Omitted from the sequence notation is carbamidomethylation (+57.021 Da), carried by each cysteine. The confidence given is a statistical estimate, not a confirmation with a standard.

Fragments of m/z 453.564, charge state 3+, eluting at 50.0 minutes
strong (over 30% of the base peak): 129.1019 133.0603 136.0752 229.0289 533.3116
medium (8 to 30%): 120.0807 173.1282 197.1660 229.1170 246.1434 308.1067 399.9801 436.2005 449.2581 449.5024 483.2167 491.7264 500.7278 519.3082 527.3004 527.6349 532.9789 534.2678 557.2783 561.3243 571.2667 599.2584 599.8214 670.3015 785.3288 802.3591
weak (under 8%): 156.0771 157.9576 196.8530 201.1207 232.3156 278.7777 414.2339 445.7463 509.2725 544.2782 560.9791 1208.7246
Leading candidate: KFCYADKSLLN
Confidence: 99%
Also possible: none close
Modified residues: only the fixed ones | Formula: C61H95N15O18S | Monoisotopic mass: 1357.6700 Da | Backbone bonds with an ion: 7 of 10 | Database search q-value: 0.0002 | From protein: Delta-1-pyrroline-5-carboxylate dehydrogenase, mitochondrial (ALDH4A1, P30038) | Protein positions: 93-103 | Species: Homo sapiens | Observed mass: 1357.670 Da
Matched peaks: immonium F at 120.0807, y1 at 133.0603, immonium Y at 136.0752, y2-17 at 229.1170, y2 at 246.1434, b3 at 436.2005, b8-18^2+ at 491.7264, b8^2+ at 500.7278, b9^2+ at 557.2783, a4 at 571.2667, b4 at 599.2584, b5 at 670.3015, b6 at 785.3288

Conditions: Derived from Homo sapiens. Sample conditions: material: frontal cortex; clinical group: Alzheimer's disease. Digest: Lys-N. The fragmentation method was HCD, and the measurements were made on Orbitrap Eclipse.